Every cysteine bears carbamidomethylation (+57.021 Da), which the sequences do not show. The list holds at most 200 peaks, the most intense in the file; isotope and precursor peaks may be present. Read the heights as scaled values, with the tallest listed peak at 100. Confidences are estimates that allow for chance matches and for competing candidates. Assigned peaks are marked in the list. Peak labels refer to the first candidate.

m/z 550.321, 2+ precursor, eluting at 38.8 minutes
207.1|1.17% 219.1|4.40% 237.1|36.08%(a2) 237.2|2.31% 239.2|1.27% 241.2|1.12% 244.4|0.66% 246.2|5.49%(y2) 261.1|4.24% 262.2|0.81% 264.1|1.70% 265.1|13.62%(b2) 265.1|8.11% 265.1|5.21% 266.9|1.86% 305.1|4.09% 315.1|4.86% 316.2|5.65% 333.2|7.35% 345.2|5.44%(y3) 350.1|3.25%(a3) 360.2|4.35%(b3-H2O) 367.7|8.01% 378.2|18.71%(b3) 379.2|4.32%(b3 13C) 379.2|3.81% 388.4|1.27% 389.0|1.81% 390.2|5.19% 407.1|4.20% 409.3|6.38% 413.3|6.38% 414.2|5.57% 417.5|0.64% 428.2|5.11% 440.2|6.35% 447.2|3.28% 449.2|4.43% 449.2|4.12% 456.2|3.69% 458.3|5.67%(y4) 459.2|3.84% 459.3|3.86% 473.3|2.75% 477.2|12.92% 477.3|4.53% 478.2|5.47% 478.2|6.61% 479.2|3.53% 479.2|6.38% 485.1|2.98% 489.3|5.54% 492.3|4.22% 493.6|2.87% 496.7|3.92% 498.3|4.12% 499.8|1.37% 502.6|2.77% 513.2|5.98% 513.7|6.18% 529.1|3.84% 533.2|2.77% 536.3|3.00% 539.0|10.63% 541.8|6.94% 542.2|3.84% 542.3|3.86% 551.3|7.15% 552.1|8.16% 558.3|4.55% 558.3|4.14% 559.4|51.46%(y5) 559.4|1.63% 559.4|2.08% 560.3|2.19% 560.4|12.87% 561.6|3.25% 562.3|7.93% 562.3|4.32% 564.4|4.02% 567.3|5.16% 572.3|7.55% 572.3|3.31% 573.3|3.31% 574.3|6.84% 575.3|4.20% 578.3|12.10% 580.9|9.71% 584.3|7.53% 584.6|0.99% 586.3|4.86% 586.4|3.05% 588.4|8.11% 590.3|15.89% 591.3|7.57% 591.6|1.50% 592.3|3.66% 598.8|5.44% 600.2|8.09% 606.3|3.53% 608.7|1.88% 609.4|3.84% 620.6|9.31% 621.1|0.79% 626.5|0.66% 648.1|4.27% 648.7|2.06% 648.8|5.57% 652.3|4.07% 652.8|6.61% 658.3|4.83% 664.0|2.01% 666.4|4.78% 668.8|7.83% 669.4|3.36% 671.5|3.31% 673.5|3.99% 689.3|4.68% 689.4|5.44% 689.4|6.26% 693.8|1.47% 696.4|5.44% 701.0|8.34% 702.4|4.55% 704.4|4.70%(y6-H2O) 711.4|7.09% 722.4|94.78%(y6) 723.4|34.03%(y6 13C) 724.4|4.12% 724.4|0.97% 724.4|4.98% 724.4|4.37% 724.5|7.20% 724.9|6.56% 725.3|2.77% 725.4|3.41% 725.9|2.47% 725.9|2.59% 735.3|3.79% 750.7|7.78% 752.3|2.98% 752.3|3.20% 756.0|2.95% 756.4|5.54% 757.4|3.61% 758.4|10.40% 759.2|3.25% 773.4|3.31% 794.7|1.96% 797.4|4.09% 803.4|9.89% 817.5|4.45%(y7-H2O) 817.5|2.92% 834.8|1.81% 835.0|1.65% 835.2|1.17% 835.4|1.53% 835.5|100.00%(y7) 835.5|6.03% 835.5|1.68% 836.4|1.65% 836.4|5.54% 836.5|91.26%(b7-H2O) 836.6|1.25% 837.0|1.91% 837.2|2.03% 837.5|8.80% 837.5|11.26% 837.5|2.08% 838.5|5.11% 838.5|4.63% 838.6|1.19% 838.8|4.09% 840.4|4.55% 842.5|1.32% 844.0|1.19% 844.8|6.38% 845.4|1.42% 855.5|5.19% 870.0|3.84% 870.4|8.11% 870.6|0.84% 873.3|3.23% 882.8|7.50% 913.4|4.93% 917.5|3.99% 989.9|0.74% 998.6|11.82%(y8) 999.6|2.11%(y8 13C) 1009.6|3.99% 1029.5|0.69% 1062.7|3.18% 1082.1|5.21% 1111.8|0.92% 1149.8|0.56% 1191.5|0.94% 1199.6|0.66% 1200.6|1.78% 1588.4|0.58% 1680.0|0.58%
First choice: TYLYTLVVK - confident
Modified residues: none
Elemental formula: C54H86N10O14
Calculated monoisotopic mass: 1098.6325 Da
Explained intensity: 38%
From protein: Large ribosomal subunit protein eL38 (A0A7L5NY24)
Position in protein: 40-48
Measured neutral mass: 1098.627 Da
Order taken from the database: V8-K9

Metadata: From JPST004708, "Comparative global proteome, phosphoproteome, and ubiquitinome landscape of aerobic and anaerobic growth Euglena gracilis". The sample material stems from Euglena gracilis. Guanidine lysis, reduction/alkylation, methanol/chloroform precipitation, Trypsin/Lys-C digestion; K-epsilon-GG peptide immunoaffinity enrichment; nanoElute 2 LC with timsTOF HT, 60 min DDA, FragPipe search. Cleavage enzyme: trypsin. Expect fragment mass errors of up to 0.5 m/z.